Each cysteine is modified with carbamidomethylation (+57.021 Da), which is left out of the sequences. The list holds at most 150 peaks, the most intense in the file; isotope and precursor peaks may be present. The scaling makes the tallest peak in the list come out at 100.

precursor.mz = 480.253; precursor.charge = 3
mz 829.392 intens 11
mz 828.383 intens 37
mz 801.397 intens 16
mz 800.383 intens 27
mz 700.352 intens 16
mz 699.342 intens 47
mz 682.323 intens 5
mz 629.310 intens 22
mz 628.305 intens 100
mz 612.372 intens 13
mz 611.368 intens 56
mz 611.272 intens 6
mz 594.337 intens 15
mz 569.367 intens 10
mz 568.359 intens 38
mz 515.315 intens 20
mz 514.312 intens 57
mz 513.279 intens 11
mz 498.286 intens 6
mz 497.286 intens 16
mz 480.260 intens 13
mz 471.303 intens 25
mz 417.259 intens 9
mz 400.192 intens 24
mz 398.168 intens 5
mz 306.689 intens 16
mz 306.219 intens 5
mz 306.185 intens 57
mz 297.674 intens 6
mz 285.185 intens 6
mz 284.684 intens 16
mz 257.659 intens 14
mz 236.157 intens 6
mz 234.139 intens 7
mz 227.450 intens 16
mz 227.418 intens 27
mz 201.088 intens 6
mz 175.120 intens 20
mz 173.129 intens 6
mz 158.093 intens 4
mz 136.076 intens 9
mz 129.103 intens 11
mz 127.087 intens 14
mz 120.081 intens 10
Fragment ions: y1 +R (175.120), y3 +AK(carb) (417.259), y4 +P (514.312), y4(2+) (257.659), y5 +P (611.368), y5(2+) (306.185), b3 +RNE (400.192), b4 +I (513.279), b5 +D (628.305), b6 +A (699.342), b7 +E (828.383), y1-NH3 (158.093), y4-NH3 (497.286), y5-NH3 (594.337), y5-NH3(2+) (297.674), b5-NH3 (611.272), b6-NH3 (682.323), internal-AE (201.088), y5(2+) isotope (306.689), y4-NH3 isotope (498.286), y4 isotope (515.315), y5 isotope (612.372), b5 isotope (629.310), b6 isotope (700.352), b7 isotope (829.392)
Suggested sequence: RNEIDAEPPAK(carb)R
Match probability: 90%
PTMs: carbamylation on K11; Formula: C59H99N21O21; Cleavages seen: 8 of 11; Protein: Ribosome biogenesis protein BRX1 homolog (BRIX1, Q8TDN6); Species: Homo sapiens; Precursor neutral mass: 1437.737 Da; Order not shown by the fragments: R1-E3, A10-K11

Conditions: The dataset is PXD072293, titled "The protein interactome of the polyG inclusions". This sample is of Homo sapiens origin. Recorded for this sample: strain: HEK293T; material: cells; genotype: nuclear polyG-EGFP overexpression; treatment: transfection with polyG-EGFP plasmid; time: 48 hours post transfection; extract: purified sarcosyl-insoluble inclusion fraction. Enzyme: trypsin. Acquired on timsTOF Pro with HCD.